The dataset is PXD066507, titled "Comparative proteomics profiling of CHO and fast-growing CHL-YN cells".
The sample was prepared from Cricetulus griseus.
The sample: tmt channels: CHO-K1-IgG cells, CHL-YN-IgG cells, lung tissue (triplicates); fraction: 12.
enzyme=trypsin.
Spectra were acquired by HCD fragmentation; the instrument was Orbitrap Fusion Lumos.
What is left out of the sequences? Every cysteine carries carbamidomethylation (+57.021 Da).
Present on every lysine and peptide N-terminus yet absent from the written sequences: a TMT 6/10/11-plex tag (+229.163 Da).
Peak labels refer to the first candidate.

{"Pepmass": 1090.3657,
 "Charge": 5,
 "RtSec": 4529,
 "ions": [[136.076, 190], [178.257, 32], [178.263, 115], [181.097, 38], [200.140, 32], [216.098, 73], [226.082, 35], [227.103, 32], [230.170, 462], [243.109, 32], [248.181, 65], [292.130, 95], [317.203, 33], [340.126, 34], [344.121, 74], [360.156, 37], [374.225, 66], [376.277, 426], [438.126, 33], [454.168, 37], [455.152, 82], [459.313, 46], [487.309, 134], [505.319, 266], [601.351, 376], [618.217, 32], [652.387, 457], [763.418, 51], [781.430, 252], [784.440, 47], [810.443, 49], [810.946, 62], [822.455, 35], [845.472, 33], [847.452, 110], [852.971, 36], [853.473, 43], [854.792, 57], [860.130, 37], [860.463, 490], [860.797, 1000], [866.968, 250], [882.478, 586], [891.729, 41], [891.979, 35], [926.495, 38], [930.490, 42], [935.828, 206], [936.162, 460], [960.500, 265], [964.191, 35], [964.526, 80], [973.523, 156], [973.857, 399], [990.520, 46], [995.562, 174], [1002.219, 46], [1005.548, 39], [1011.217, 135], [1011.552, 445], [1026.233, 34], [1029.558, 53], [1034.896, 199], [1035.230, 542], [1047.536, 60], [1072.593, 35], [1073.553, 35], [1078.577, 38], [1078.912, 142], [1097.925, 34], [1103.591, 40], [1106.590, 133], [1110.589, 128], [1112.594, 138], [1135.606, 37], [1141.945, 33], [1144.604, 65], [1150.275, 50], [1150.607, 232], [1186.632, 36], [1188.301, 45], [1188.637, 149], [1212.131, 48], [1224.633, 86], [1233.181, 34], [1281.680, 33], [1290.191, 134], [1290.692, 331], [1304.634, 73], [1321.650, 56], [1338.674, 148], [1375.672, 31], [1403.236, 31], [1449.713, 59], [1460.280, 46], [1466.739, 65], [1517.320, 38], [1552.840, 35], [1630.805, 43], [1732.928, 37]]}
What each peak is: imm. Y 136.076 | int. SQ 216.098 | int. PE 227.103 | cleaved tag 230.170 | int. QN 243.109 | int. YQ 292.130 | b1 317.203 | int. NND 344.121 | int. PFD 360.156 | b2 374.225 | y1 376.277 | a3 459.313 | b3 487.309 | y2 505.319 | b4 601.351 | y3 652.387 | y4-H2O 763.418 | y4 781.430 | b6 845.472 | int. PYKND 847.452 | b17^3+ 860.463 | b17^3+ 13C 860.797 | b12^2+ 866.968 | y5 882.478 | b19^3+ 935.828 | b19^3+ 13C 936.162 | b7 960.500 | b20^3+ 973.523 | b20^3+ 13C 973.857 | y6 995.562 | b21^3+ 1011.217 | b21^3+ 13C 1011.552 | b22^3+ 1034.896 | b22^3+ 13C 1035.230 | b8 1047.536 | b23^3+ 1078.577 | y7 1110.589 | b25^3+ 1150.275 | y8 1224.633 | b17-NH3^2+ 1281.680 | b17^2+ 1290.191 | b17^2+ 13C 1290.692 | b10 1304.634 | y9-NH3 1321.650 | y9 1338.674 | b11 1375.672 | b19^2+ 1403.236 | y10-NH3 1449.713 | y10 1466.739 | b12 1732.928
Plausible peptides:
1. SGINPFDSQEAKPYKNDPEILAMTNLVSAYQNNDITEFEK (confident, 99%)
Mods: only the fixed ones
Formula: C231[13C]16H384N54[15N]4O77S
Monoisotopic mass: 5446.8054 Da
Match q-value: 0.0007
Measured neutral mass: 5446.792 Da
Residues the ladder does not order: P5-F6, Q9-E10, P13-D17, P18-E19, T24-N25, L26-Y30